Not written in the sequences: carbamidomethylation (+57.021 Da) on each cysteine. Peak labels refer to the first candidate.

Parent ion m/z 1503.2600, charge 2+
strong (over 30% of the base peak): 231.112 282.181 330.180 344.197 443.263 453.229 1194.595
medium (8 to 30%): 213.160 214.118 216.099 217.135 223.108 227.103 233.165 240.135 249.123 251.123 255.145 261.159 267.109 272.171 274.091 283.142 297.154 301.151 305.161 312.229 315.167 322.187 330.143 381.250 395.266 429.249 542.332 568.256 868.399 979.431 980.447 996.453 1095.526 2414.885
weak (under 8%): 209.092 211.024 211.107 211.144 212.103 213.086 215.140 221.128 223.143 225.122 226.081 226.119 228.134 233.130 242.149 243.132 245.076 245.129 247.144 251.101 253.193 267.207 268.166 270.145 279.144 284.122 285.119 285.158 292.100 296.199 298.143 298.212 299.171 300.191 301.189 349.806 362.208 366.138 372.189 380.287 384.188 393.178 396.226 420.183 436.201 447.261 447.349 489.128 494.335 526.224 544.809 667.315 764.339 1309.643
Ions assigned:
283.142: internal VNS-H2O
297.154: internal TVN-H2O
301.151: internal VNS
305.161: y2-NH3
312.229: b3
315.167: internal TVN
322.187: y2
330.143: internal QSN
344.197: internal IFT-H2O
362.208: internal IFT
372.189: internal NSLG
436.201: y3-NH3
453.229: y3
542.332: b5-H2O
568.256: y4
764.339: y6-NH3
868.399: y7
979.431: y8-NH3
996.453: y8
1095.526: y9
1194.595: y10
Possible sequences: {"VVIFTVNSLGSSQSYLDVVQSNVDMFR selected as M+1": "85%", "another sequence or form": "15%"}
PTMs: none
Chemical formula: C133H210N34O43S
Bonds covered: 8 of 26
Taxon: Homo sapiens
Neutral mass: 3004.505 Da (M+1 peak)
Residues the ladder does not order: V1-I3, F4-D17, S21-V23, F26-R27

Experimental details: The sample is from Homo sapiens. Sample conditions: material: urinary exosomes. Proteins were cut into peptides with trypsin. The spectra were recorded with HCD fragmentation.